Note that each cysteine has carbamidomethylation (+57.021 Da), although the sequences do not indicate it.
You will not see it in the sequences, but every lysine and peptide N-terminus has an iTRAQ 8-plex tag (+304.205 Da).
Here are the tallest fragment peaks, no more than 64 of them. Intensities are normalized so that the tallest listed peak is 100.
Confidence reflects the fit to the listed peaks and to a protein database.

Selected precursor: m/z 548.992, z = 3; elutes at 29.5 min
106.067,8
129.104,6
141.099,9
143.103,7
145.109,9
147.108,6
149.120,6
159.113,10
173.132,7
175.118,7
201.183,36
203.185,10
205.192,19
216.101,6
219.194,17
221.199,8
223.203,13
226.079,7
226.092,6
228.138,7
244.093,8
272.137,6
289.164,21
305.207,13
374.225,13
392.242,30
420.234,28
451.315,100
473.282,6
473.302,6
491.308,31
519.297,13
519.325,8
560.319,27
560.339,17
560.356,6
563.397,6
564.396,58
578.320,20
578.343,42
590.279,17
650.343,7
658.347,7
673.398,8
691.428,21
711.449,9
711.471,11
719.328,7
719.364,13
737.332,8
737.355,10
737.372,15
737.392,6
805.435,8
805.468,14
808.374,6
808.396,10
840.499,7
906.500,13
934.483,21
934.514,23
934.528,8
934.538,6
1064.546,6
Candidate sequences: {"SVSINEFLK": "90%"}
PTMs: only the fixed ones
Explained intensity: 40%
Cleavages seen: 8 of 8
Fragment annotation:
mz,ion
392.242,b1
451.315,y1
473.302,b2-H2O
491.308,b2
560.339,b3-H2O
564.396,y2
578.343,b3
691.428,b4
711.471,y3
805.468,b5
840.499,y4
934.514,b6
1064.546,b7-NH3

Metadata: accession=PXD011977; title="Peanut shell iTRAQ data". Species sampled: Arachis hypogaea. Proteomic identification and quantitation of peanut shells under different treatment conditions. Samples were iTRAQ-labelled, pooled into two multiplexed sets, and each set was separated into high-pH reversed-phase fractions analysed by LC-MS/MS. Conditions of this sample: run type: fraction series; material: shell; extract: high-pH reversed-phase peptide fraction; itraq channels: mixed treatment conditions. Digestion protease: trypsin. Which instrument? TripleTOF 5600.